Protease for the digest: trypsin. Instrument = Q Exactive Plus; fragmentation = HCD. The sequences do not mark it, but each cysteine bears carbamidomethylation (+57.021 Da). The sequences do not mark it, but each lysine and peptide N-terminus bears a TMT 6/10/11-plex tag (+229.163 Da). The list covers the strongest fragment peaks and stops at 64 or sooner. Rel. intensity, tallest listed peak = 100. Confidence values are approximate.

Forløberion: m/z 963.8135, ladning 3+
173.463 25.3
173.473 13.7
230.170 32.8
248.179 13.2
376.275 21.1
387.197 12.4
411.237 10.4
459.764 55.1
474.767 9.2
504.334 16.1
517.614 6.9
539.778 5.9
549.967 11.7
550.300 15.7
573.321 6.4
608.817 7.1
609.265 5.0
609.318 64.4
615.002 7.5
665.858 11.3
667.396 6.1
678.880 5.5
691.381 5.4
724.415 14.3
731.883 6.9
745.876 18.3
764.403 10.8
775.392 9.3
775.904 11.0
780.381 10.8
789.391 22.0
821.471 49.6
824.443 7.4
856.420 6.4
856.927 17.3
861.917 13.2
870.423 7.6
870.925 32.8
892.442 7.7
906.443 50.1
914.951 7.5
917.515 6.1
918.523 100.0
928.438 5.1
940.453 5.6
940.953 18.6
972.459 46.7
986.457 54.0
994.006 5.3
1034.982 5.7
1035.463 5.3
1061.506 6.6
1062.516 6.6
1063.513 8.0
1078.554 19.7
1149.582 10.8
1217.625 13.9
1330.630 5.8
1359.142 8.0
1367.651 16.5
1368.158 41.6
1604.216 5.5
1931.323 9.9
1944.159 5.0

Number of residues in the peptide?
Number of residues: 20.

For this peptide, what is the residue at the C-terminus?
K, that is, lysine.

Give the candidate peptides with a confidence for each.
1. SGGCKPGDLCSYACPPGYQK: very high

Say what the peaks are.
- tag ion, 230.170
- y1, 376.275
- y5(2+), 411.237
- y6(2+), 459.764
- b5(2+), 474.767
- y2, 504.334
- y7(2+), 539.778
- b8(2+), 609.318
- b9(2+), 665.858
- y3, 667.396
- y4, 724.415
- b10(2+), 745.876
- b11-18(2+), 780.381
- b11(2+), 789.391
- y5, 821.471
- b12-18(2+), 861.917
- b12(2+), 870.925
- b13(2+), 906.443
- y6, 918.523
- b14(2+), 986.457
- b15(2+), 1034.982
- y7, 1078.554
- y8, 1149.582
- b8, 1217.625

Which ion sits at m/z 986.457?
m/z 986.457, ion b14(2+), the first 14 residues (SGGCKPGDLCSYAC), charge 2+.